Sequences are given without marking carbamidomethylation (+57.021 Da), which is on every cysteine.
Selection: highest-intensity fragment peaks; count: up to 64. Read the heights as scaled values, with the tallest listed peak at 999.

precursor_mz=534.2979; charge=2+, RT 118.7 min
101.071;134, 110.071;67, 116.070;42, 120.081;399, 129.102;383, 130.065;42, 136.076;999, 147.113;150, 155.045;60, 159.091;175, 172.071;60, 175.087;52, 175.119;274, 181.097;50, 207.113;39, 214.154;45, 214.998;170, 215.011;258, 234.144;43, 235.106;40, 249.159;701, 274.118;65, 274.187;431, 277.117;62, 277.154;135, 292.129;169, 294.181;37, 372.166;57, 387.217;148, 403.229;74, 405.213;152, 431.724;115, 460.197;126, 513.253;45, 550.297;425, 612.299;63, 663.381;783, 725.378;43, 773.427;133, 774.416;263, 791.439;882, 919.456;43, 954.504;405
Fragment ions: y1 +R = 175.119 | y2 +V = 274.187 | y3 +E = 403.229 | y4 +F = 550.297 | y5 +I = 663.381 | y6 +Q = 791.439 | y7 +Y = 954.504 | b2 +IY = 277.154 | b3 +Q = 405.213 | y6-H2O = 773.427 | y6-NH3 = 774.416 | y6-H2O^2 = 387.217 | a2 = 249.159 | internal FE = 277.117 | internal YQ = 292.129 | immonium Q = 101.071 | immonium F = 120.081 | immonium Y = 136.076
Call: IYQIFEVR, 99%
PTMs: none
Chemical formula: C51H78N12O13
Calculated monoisotopic mass: 1066.5811 Da
Error: +0.1 ppm
Share of listed intensity explained: 74%
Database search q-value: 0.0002

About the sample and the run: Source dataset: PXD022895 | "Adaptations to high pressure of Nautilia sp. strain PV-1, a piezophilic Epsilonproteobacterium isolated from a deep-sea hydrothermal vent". The analysed material came from Nautilia sp. PV-1. Conditions of this sample: strain: PV-1; material: cells; genome: NZ_CP026530. Cleaved with trypsin. Source instrument: Q Exactive HF.